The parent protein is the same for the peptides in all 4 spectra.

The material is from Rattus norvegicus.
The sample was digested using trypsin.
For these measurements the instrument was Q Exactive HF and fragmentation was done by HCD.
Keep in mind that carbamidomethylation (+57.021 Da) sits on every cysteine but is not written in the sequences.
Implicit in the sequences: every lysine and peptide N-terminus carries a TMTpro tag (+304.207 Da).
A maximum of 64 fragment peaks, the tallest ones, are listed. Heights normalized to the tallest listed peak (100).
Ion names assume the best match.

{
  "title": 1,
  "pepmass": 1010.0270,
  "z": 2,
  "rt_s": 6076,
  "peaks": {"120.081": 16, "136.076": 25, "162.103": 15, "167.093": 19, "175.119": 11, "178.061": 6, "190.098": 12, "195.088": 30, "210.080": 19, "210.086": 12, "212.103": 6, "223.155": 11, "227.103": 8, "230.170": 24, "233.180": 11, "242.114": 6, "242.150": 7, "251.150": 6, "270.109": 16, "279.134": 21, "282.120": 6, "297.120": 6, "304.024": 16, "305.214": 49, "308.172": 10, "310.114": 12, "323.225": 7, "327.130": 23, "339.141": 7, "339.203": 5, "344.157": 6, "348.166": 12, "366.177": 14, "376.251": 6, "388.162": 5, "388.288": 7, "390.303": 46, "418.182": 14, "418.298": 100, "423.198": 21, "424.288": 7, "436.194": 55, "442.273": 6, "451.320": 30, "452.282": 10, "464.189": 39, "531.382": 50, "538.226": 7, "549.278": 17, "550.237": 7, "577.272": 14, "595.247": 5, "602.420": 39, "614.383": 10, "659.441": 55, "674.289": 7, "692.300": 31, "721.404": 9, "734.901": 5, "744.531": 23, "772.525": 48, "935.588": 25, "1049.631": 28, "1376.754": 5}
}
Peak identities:
mz,ion
136.076,Y immonium
242.150,LAG internal
270.109,PGD internal
279.134,y2+
305.214,tag ion
308.172,GHI internal
310.114,DGH internal
327.130,PGDG internal
366.177,HID internal
390.303,a1+
418.298,b1+
423.198,DGHI internal
464.189,PGDGH internal
531.382,b2+
577.272,PGDGHI internal
602.420,b3+
659.441,b4+
744.531,a5+
772.525,b5+
935.588,b6+
1049.631,b7+
Candidate: ILAGLYNPGDGHIDPY
Match probability: 99%
Runners-up: none

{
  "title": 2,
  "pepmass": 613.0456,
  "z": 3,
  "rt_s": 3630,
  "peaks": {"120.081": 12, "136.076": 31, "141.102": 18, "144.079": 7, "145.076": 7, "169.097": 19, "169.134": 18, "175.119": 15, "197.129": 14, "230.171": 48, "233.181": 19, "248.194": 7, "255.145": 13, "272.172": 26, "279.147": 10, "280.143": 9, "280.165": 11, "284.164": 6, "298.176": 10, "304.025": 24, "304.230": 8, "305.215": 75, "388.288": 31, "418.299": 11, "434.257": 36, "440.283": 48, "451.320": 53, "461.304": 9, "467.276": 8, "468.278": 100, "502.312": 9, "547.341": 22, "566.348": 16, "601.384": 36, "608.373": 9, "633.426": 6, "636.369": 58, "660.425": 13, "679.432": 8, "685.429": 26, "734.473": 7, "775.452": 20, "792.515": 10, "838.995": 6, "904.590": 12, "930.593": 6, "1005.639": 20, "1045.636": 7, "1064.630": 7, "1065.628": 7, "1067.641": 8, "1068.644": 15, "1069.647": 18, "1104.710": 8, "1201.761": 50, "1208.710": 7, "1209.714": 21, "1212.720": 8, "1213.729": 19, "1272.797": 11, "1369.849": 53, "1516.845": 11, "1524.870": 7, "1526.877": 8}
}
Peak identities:
mz,ion
136.076,Y immonium
141.102,PA-CO internal
169.097,PA internal
169.134,PV-CO internal
175.119,y1+
197.129,PV internal
255.145,y2-NH3+
272.172,y2+
280.165,PVT-H2O internal
298.176,PVT internal
305.215,tag ion
440.283,a1+
468.278,b1+
601.384,y8++
608.373,a3+
633.426,SLK internal
636.369,b3+
685.429,y10++
734.473,TSLK internal
904.590,y5+
930.593,PVTSLK internal
1005.639,y6+
1104.710,y7+
1201.761,y8+
1272.797,y9+
1369.849,y10+
Candidate: YPAPVTSLKPR
Match probability: 99%
Runners-up: none

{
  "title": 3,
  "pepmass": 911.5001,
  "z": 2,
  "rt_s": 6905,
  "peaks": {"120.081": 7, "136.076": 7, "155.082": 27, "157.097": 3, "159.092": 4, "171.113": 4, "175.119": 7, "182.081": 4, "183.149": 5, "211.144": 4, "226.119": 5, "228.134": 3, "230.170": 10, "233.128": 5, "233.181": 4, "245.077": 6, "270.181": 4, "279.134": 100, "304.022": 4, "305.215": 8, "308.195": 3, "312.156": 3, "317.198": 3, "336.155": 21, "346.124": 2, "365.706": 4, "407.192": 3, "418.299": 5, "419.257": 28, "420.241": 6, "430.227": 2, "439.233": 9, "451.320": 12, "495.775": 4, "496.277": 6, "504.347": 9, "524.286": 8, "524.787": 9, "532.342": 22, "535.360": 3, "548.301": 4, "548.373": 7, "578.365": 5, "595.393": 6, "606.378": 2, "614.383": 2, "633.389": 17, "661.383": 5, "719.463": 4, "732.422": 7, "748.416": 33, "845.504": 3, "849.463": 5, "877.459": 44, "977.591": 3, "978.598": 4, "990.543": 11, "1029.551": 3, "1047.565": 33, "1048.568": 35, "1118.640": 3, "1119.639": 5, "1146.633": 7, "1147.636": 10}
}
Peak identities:
mz,ion
136.076,Y immonium
155.082,GP internal
157.097,GV internal
171.113,LG internal
182.081,y1+
226.119,AGP internal
228.134,GVA internal
245.077,DE internal
270.181,LGV internal
279.134,y2+
305.215,tag ion
336.155,y3+
346.124,TDE internal
407.192,y4+
419.257,b1+
504.347,a2+
532.342,b2+
633.389,b3+
748.416,b4+
849.463,a5+
877.459,b5+
990.543,b6+
1029.551,b7-H2O+
1047.565,b7+
1048.568,b7+ isotope
1118.640,a8+
1146.633,b8+
Candidate: NITDELGVLGVAGPY
Match probability: 99%
Runners-up: none

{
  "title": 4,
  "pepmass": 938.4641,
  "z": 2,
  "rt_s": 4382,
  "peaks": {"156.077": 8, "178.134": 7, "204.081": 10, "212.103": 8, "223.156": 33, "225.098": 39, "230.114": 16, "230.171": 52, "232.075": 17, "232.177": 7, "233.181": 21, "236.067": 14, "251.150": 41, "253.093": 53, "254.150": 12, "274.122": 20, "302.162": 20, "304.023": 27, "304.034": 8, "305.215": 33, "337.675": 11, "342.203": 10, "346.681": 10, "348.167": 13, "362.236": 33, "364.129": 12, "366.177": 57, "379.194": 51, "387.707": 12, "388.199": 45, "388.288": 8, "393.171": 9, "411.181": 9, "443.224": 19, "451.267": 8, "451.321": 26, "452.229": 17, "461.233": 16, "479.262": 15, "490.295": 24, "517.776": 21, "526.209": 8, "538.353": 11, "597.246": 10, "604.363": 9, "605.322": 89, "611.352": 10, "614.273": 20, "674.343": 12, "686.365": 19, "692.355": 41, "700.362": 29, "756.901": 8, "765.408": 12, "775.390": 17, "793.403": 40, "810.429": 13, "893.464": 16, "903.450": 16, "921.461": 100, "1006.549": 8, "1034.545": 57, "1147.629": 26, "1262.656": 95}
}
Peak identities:
mz,ion
204.081,CA-CO internal
212.103,TQ-H2O internal
223.156,HL-CO internal
225.098,DH-CO internal
230.114,TQ internal
232.075,CA internal
251.150,HL internal
253.093,DH internal
274.122,LC internal
305.215,tag ion
342.203,LLD internal
362.236,b1+
364.129,y3+
366.177,LDH internal
411.181,HLC internal
479.262,LLDH internal
490.295,b2+
526.209,DHLC internal
597.246,y5-NH3+
605.322,b3+
614.273,y5+
674.343,b4-H2O+
692.355,b4+
700.362,b10++
756.901,b11++
765.408,a5+
775.390,b5-H2O+
793.403,b5+
893.464,a6+
903.450,b6-H2O+
921.461,b6+
1006.549,a7+
1034.545,b7+
1147.629,b8+
1262.656,b9+
Candidate: GQDSTQLLDHLCAN
Match probability: 99%
Runners-up: none

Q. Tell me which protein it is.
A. Dimethylglycine dehydrogenase, mitochondrial (Dmgdh, Q63342).

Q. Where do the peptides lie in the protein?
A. ILAGLYNPGDGHIDPY (174-189), YPAPVTSLKPR (208-218), GQDSTQLLDHLCAN (537-550), NITDELGVLGVAGPY (615-629).

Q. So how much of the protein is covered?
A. That is 56 of 857 residues, so 7%.